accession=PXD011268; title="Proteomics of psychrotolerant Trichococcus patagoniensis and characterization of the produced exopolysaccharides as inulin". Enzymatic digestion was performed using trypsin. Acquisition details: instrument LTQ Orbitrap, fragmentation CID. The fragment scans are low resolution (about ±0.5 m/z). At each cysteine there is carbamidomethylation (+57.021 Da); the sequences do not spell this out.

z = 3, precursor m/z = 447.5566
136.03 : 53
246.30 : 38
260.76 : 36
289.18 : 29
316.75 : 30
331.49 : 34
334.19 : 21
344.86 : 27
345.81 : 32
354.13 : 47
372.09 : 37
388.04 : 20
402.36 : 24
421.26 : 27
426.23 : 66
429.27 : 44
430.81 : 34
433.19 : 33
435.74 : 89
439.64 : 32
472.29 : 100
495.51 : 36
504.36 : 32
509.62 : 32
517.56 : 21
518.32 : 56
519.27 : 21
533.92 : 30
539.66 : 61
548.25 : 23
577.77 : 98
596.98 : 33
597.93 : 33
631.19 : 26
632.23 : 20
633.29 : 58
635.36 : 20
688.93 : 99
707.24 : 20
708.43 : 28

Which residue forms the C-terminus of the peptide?
K (lysine).

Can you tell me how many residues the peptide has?
Peptide length = 10 residues.

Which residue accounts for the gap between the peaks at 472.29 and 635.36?
It works out to 163.07, which fits tyrosine (Y) (residue mass 163.06).

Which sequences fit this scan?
{"WFEDKYPEVK": "99%"}

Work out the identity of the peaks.
y4 472.29, y9++ 577.77, imm. Y 136.03, b5++ 354.13, y2 246.30, y7++ 439.64, y8++ 504.36, b5-H2O++ 344.86, b8++ 548.25, b2 334.19, y5 635.36

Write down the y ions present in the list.
y2, y4, y5, y7, y8 and y9.

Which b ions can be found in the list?
b2, b5 and b8.